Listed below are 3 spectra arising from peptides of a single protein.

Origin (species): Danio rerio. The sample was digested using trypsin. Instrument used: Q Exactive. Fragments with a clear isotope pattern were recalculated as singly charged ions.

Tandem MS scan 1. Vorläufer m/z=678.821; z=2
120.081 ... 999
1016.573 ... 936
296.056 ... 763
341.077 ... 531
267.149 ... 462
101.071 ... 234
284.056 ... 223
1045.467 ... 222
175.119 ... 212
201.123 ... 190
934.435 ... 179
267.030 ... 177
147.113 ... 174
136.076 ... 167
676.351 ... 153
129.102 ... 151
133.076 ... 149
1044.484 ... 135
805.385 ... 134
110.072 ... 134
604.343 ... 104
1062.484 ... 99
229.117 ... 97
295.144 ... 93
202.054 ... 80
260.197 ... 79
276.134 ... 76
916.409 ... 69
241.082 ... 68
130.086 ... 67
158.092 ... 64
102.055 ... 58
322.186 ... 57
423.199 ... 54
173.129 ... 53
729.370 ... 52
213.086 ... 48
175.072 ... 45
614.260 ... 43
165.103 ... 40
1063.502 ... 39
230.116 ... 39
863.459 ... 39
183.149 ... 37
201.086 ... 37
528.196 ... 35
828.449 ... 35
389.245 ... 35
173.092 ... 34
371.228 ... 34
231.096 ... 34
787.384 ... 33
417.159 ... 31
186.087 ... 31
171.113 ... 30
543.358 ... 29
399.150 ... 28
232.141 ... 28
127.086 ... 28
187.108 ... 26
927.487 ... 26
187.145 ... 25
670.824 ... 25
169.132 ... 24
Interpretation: FFQEEGTEELK, probability 0.99
Annotated peaks: 147.113 is y_1, 260.197 is y_2, 676.351 is y_6, 805.385 is y_7, 934.435 is y_8, 1062.484 is y_9, 295.144 is b_2, 423.199 is b_3, 129.102 is y_1-18, 130.086 is y_1-17, 371.228 is y_3-18, 787.384 is y_7-18, 1044.484 is y_9-18, 1045.467 is y_9-17, 267.149 is a_2, 417.159 is internal EEGT, 101.071 is Imm-Q, 102.055 is Imm-E, 120.081 is Imm-F

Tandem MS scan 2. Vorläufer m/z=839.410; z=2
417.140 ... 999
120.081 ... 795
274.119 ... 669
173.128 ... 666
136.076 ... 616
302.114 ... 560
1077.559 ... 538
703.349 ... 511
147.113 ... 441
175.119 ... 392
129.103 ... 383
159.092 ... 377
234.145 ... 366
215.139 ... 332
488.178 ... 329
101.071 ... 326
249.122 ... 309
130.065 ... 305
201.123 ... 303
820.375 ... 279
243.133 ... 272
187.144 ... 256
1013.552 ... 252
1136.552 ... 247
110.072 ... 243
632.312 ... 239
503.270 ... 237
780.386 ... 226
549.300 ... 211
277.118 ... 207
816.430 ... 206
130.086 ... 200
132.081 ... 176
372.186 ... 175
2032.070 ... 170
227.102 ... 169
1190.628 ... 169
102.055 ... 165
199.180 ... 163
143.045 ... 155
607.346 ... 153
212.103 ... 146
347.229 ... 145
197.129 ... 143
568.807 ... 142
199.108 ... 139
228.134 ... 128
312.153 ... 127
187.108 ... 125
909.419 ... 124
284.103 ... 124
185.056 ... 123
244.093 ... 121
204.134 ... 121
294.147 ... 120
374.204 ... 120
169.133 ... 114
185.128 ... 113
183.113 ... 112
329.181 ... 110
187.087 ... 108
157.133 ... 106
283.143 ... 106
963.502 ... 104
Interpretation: DWDALNENIM[Oxidation]LLSK, probability 0.99
Annotated peaks: 147.113 is y_1, 234.145 is y_2, 347.229 is y_3, 607.346 is y_5, 1077.559 is y_9, 302.114 is b_2, 417.140 is b_3, 488.178 is b_4, 129.103 is y_1-18, 130.086 is y_1-17, 284.103 is b_2-18, 274.119 is a_2, 102.055 is Imm-E, 159.092 is Imm-W

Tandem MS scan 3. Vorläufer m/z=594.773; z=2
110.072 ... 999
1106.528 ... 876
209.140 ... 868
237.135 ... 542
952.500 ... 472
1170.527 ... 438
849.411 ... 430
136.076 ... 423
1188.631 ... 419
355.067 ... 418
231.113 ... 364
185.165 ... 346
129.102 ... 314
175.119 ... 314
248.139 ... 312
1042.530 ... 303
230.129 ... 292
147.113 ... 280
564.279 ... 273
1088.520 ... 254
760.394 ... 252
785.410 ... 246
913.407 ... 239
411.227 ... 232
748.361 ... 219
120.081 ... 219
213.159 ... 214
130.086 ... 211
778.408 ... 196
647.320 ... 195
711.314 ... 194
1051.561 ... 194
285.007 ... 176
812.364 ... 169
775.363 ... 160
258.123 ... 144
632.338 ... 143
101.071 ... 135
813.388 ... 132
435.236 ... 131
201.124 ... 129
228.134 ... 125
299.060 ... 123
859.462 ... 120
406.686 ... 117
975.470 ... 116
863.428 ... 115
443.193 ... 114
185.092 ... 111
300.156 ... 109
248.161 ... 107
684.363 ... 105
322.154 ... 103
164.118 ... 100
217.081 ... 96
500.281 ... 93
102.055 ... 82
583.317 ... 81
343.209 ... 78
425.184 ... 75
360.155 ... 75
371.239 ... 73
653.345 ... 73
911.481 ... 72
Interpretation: QFTTM[Oxidation]ELM[Oxidation]R, probability 0.99
Annotated peaks: 175.119 is y_1, 322.154 is y_2, 435.236 is y_3, 564.279 is y_4, 711.314 is y_5, 812.364 is y_6, 406.686 is y_6(2+), 913.407 is y_7, 371.239 is y_3-64, 500.281 is y_4-64, 647.320 is y_5-64, 748.361 is y_6-64, 849.411 is y_7-64, 258.123 is b_2-18, 360.155 is b_3-17, 101.071 is a_1, 248.139 is a_2, 102.055 is Imm-E, 120.081 is Imm-F

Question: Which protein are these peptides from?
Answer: 26S proteasome non-ATPase regulatory subunit 12 (psmd12, Q8AW07).

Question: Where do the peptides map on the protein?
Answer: DWDALNENIMLLSK (79-92), FFQEEGTEELK (213-223), QFTTMELMR (308-316).

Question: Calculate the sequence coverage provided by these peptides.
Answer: Covered residues: 34/456 (7%).